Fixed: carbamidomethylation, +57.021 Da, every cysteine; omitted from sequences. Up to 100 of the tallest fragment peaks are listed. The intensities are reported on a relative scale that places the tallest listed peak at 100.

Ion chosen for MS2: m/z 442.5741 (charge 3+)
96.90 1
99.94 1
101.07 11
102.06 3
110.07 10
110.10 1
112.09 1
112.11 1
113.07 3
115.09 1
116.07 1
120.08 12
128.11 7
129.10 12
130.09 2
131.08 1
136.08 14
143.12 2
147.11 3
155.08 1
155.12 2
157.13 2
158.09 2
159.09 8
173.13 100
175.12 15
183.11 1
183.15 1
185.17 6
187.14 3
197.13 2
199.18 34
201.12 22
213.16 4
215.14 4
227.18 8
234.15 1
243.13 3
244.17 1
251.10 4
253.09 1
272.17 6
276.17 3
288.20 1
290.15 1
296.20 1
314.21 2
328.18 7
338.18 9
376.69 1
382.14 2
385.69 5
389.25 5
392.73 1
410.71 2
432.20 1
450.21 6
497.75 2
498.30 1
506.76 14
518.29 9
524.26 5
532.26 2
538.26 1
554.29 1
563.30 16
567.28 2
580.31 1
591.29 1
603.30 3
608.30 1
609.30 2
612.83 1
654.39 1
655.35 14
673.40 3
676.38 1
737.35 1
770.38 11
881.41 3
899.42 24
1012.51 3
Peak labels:
imm. E	102.06
imm. H	110.07
imm. R-NH3	112.09
y1-NH3	158.09
a2	173.13
y1	175.12
b2-H2O	183.11
int VL-CO	185.17
int LT-CO	187.14
int LT-H2O	197.13
int LI-CO	199.18
b2	201.12
int VL	213.16
int LT	215.14
int LI	227.18
int IE	243.13
int DH	253.09
y2	276.17
b3-H2O	296.20
b3	314.21
y5 2+	328.18
y6-H2O 2+	376.69
int EDH	382.14
y6 2+	385.69
y3	389.25
y7 2+	450.21
y8-H2O 2+	497.75
y8 2+	506.76
y4	518.29
y9-H2O 2+	554.29
y9 2+	563.30
y10 2+	612.83
y5	655.35
y6	770.38
y7-H2O	881.41
y7	899.42
y8	1012.51
Leading candidate: TVLIEDHELTR [very strong, 99%]
Modifications: none
Chemical formula: C57H96N16O20
Calculated mass: 1324.6987 Da
Share of listed intensity explained: 71%
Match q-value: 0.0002
Measured neutral mass: 1324.700 Da
Stretches of unproven order: none

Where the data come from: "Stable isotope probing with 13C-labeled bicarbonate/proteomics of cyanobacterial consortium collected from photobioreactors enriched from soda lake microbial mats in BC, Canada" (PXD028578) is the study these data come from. Sample: Phormidium sp. OSCR. The sample was digested using trypsin. Fragmentation by HCD; spectra measured on Q Exactive.